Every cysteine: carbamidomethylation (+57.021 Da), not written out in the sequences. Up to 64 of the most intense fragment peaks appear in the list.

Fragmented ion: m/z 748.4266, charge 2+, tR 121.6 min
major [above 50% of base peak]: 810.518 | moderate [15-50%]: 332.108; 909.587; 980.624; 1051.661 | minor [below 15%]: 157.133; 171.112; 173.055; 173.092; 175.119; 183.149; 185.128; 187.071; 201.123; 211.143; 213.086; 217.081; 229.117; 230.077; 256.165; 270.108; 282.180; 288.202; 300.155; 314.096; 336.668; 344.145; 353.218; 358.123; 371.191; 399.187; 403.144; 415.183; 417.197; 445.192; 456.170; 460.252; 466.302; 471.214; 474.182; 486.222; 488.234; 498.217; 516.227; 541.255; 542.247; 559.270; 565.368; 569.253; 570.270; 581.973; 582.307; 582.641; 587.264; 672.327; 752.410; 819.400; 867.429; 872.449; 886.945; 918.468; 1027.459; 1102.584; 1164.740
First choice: TDDLAAVPLAALVAR 99%
Calculated monoisotopic mass: 1494.8406 Da
Mass error: -1.3 ppm
Matched intensity: 75%
Cleavages seen: 7 of 14
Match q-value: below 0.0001
From protein: Beta-ketoadipyl-CoA thiolase (SPO0758, Q5LVE4)
Protein positions: 25-39
Taxon: Ruegeria pomeroyi
Fragment ions:
175.119 y1
810.518 y8
909.587 y9
980.624 y10
1051.661 y11
1164.740 y12
217.081 b2
332.108 b3
445.192 b4
516.227 b5
587.264 b6
314.096 b3-18
498.217 b5-18
569.253 b6-18
417.197 a4
488.234 a5
559.270 a6
157.133 int(LA-28)
171.112 int(AV)
183.149 int(PL-28)
185.128 int(LA)
201.123 int(DL-28)
211.143 int(PL)
229.117 int(DL)
256.165 int(LAA)
282.180 int(PLA)
300.155 int(DLA)
344.145 int(DDL)
353.218 int(PLAA)
371.191 int(DLAA)
415.183 int(DDLA)
466.302 int(PLAAL)
565.368 int(PLAALV)

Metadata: Organisms in this study: Alteromonas macleodii and Ruegeria pomeroyi DSS-3. Sample conditions: strain: DSS-3; material: cells; medium: acetate. For digestion, trypsin was used. Recorded on Orbitrap Fusion.